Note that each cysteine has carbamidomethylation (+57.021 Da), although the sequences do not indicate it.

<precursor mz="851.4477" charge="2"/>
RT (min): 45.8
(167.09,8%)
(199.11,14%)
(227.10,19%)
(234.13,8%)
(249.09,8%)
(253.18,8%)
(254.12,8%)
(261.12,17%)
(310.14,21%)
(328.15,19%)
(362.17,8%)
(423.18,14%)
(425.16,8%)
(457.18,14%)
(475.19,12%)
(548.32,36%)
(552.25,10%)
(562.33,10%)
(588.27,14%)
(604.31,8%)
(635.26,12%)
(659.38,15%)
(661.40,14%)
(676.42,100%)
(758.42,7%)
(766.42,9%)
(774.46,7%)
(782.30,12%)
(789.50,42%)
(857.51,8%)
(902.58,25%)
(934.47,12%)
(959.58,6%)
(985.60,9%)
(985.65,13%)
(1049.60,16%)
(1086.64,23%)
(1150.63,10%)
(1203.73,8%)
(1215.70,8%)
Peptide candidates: {"(pyro)-QVDPETM(ox)LLPYLRK": "90%"}
Mods: cyclisation to pyroglutamate on the N-terminus and oxidation on M7 | Calculated mass: 1700.8807 Da | Cleavages seen: 5 of 13 | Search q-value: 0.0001 | Protein's organism: Oryctolagus cuniculus | Order taken from the database: Q1-P4, E5-T6, P10-K14
Interpreted peaks:
PET-H2O internal: 310.14
PET internal: 328.15
b(4): 423.18
y(4)-NH3: 562.33
PETM(ox)L internal: 588.27
b(6)-H2O: 635.26
y(5)-NH3: 659.38
y(5): 676.42
b(7)-H2O: 782.30
y(6): 789.50
y(7): 902.58
y(8): 1049.60

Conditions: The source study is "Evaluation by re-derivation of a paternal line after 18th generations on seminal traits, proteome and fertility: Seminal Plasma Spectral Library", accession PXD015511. The specimen is from Oryctolagus cuniculus. Conditions of this sample: strain: paternal line R; material: seminal plasma; extract: 1D SDS-PAGE gel slices, in-gel trypsin digest. The protease used was trypsin. Instrument | TripleTOF 5600.